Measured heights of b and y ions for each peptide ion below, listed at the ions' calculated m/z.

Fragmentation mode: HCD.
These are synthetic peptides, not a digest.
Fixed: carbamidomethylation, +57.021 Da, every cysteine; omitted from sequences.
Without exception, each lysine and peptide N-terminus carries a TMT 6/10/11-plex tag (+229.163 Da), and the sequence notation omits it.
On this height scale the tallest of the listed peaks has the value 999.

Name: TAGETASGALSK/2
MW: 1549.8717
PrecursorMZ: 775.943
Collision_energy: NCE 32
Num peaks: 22
331.218 969 b1+
376.276 839 y1+
402.255 719 b2+
459.276 270 b3+
463.308 999 y2+
576.392 529 y3+
588.319 999 b4+
647.429 210 y4+
689.367 599 b5+
704.450 619 y5+
760.404 679 b6+
791.482 959 y6+
847.436 330 b7+
862.520 539 y7+
904.457 210 b8+
963.567 629 y8+
975.494 450 b9+
1088.578 320 b10+
1092.610 140 y9+
1149.631 400 y10+
1175.611 210 b11+
1220.668 380 y11+

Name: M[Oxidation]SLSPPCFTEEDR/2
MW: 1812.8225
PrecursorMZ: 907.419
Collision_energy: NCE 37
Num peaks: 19
175.119 939 y1+
290.146 370 y2+
377.206 150 b1+
419.188 230 y3+
464.238 120 b2+
527.219 40 y8++
548.231 80 y4+
575.745 120 y9++
577.322 130 b3+
649.279 100 y5+
664.354 270 b4+
796.347 110 y6+
956.378 60 y7+
1018.490 20 b7+
1053.431 250 y8+
1150.483 999 y9+
1237.515 400 y10+
1350.599 330 y11+
1437.631 330 y12+

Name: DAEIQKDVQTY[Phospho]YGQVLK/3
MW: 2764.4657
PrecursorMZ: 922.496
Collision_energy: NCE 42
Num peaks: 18
345.197 599 b1+
376.276 999 y1+
416.234 210 b2+
489.360 509 y2+
545.277 709 b3+
572.342 110 b6++
588.428 220 y3+
629.856 809 b7++
658.361 310 b4+
679.390 220 b8++
716.487 80 y4+
743.419 150 b9++
773.508 220 y5+
786.419 230 b5+
793.943 70 b10++
936.572 150 y6+
1258.704 80 b7+
1280.649 30 y8+